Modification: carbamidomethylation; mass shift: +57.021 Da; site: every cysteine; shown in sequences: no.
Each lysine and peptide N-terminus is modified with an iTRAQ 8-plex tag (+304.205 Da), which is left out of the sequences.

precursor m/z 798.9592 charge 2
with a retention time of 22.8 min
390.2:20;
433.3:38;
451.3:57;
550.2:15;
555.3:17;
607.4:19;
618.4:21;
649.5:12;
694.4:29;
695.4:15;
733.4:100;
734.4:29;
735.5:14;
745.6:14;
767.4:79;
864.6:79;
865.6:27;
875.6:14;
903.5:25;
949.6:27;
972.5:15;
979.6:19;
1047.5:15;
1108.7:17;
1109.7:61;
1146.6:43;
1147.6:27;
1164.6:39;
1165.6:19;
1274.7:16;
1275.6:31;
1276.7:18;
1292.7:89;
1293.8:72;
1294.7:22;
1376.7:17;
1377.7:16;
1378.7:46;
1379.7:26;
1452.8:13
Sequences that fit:
- QGQDGLSGVK | 99%
Formula: C54[13C]14H117N19[15N]2O22 | Theoretical neutral mass: 1595.9092 Da | Mass error: -3.4 ppm | Intensity explained: 46% | Backbone bonds with an ion: 7 of 9 | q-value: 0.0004 | Neutral mass: 1595.904 Da
Annotated peaks: y1 451.3, y3 607.4, y4 694.4, y6 864.6, y7 979.6, y9 1164.6, b1 433.3, b3 618.4, b4 733.4, b6 903.5, b8 1047.5, b9 1146.6, b7-H2O 972.5, y4 M+1 695.4, b4 M+1 734.4, y6 M+1 865.6, y9 M+1 1165.6

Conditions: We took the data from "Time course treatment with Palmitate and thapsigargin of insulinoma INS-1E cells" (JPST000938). The sample material stems from Rattus rattus. Sample conditions: material: INS-1E insulinoma cells; strain: INS-1E. Cleaved with trypsin. Fragmentation by CID; spectra measured on LTQ Orbitrap Velos. Expect fragment mass errors of up to 0.5 m/z.